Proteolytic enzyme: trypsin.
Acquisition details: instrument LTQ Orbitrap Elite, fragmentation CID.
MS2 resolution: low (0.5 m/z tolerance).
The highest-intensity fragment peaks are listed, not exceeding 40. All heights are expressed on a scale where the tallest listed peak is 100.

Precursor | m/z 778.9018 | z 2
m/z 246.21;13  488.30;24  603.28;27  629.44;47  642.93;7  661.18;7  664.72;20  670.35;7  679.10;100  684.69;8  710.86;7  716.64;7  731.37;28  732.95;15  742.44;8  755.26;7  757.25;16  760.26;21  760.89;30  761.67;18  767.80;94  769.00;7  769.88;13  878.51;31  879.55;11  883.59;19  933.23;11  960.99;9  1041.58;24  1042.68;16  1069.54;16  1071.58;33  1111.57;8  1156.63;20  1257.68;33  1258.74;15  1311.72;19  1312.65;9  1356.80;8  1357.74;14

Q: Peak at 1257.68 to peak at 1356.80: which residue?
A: A gap of 99.12 fits valine (V), residue mass 99.07.

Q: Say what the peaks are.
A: y2 at 246.21, y4 at 488.30, y5 at 603.28, y6 at 731.37, y7 at 878.51, y8 at 1041.58, y9 at 1156.63, y10 at 1257.68, y10 2+ at 629.44, y11 at 1356.80, y11 2+ at 679.10, b9 at 1069.54, b11 at 1311.72, p-H2O 2+ at 769.88, y7 iso1 at 879.55, y8 iso1 at 1042.68, y10 iso1 at 1258.74, b11 iso1 at 1312.65

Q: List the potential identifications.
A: TVVTDYFKDIEAR
Confidence: confident
Alternatives: none found

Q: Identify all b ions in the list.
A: b9 and b11.